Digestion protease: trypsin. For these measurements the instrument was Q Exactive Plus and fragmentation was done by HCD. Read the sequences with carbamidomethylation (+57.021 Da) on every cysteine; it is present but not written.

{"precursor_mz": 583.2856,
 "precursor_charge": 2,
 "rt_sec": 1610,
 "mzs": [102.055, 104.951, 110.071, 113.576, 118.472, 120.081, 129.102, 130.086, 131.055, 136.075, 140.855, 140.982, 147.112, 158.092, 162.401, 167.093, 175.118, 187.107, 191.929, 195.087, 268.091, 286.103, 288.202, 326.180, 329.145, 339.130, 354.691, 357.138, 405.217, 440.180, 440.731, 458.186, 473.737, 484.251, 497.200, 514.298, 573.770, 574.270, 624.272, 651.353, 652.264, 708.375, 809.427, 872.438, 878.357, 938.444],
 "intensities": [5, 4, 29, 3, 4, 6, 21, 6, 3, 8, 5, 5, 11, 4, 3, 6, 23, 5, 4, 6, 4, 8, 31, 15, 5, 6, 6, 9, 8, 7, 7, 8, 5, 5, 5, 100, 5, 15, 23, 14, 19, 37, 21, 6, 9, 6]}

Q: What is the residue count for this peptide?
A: It contains 11 residues.

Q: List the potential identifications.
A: (-17.03)-QSSATGHPEIR
Conf.: 99%

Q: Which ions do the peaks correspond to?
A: y(1) +R 175.118 | y(2) +I 288.202 | y(4) +PE 514.298 | y(5) +H 651.353 | y(5)++ 326.180 | y(6) +G 708.375 | y(6)++ 354.691 | y(7) +T 809.427 | y(7)++ 405.217 | y(8)++ +A 440.731 | y(9)++ +S 484.251 | b(3) +(-17.03)-QSS 286.103 | b(4) +A 357.138 | b(5) +T 458.186 | b(7) +GH 652.264 | b(9) +PE 878.357 | y(1)-NH3 158.092 | b(3)-H2O 268.091 | b(4)-H2O 339.130 | b(5)-H2O 440.180 | b(6)-H2O 497.200 | a(4) 329.145 | a(7) 624.272 | precursor-H2O++ 574.270 | internal GH-CO 167.093 | internal GH 195.087 | E immonium 102.055 | H immonium 110.071

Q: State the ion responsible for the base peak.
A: m/z 514.298 represents y(4), namely the last 4 residues (PEIR), charge 1+.

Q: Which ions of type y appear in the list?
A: y1, y2, y4, y5, y6, y7, y8 and y9.